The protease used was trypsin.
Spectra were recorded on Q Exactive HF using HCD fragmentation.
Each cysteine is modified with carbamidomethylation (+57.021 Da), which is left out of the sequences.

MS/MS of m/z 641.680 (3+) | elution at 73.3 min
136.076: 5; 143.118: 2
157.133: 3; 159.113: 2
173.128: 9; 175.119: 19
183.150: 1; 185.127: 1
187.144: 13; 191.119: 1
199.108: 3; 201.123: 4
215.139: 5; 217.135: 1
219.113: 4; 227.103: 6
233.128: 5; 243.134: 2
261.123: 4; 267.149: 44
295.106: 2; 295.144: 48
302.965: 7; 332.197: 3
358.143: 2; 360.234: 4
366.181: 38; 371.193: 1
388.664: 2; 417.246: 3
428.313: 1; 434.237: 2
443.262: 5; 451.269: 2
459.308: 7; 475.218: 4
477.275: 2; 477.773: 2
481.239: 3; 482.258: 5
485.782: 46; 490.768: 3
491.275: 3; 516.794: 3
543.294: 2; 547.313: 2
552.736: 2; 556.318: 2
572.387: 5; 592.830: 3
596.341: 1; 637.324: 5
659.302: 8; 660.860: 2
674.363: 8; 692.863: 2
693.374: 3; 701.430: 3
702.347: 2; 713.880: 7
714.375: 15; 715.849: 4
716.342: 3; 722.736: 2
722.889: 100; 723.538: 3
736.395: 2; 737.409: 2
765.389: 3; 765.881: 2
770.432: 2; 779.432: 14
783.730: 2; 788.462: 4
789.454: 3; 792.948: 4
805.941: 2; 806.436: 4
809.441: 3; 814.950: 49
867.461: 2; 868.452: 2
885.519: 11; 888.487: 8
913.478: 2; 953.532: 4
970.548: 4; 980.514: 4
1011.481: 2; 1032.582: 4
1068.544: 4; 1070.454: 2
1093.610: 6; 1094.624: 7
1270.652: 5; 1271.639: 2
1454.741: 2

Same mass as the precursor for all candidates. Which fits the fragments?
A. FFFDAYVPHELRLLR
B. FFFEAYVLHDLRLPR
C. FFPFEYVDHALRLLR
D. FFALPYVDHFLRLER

Choice D, FFALPYVDHFLRLER. Compare the matched b and y ions: 4 for A, 4 for B, 4 for C and 12 for D.

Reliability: 99%
Peak labels: imm. Y 136.076; AL-28 internal 157.133; y1 175.119; AL internal 185.127; FA-28 internal 191.119; LE-28 internal 215.139; FA internal 219.113; PY-28 internal 233.128; LE internal 243.134; PY internal 261.123; a2 267.149; b2 295.144; FAL internal 332.197; b3 366.181; y3 417.246; PYVD internal 475.218; y7-17^2 477.275; y7-17^2 13C 477.773; y7^2 485.782; y8^2 543.294; y4-17 556.318; y9^2 592.830; y10^2 674.363; y11-18^2 713.880; y11-17^2 714.375; y11^2 722.889; y12-18^2 770.432; y12^2 779.432; y13-18^2 805.941; y13-17^2 806.436; y13^2 814.950; y14^2 888.487; y7-17 953.532